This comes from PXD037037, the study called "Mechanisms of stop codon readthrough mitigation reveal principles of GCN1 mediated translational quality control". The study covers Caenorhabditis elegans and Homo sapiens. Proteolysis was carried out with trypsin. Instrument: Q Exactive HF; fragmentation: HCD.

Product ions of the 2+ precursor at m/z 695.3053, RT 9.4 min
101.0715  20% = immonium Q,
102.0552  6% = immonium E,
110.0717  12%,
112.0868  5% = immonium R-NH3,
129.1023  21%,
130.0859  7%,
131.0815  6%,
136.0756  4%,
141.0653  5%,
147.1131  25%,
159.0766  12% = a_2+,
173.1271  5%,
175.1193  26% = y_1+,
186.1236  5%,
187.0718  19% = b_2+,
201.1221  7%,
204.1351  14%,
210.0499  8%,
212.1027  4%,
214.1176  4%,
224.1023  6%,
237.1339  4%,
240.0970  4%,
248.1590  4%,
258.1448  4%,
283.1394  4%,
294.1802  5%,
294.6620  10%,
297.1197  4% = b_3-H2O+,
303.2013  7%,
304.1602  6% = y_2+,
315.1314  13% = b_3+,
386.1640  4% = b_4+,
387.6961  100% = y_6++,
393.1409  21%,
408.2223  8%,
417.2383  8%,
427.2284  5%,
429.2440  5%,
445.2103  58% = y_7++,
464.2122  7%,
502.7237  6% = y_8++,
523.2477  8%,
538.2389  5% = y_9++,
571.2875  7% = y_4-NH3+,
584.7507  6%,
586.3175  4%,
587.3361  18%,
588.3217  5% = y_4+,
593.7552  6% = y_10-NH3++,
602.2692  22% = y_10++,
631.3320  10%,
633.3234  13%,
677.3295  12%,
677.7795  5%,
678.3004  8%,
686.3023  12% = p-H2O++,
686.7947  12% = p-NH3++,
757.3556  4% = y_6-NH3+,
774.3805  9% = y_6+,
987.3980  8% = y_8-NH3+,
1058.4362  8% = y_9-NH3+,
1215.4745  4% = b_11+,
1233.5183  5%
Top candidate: GEQADDGEQRER
Certainty: almost certain
PTMs: none; Elemental formula: C52H84N20O25; Monoisotopic mass: 1388.5916 Da; Precursor error: +3.2 ppm; Share of listed intensity explained: 54%; Cleavages seen: 8 of 11; Source protein: Mitochondrial proton/calcium exchanger protein (letm-1, Q9XVM0); Residues: 621-632; Residues whose order the peaks leave open: G1-E2, G7-E8, Q9-R10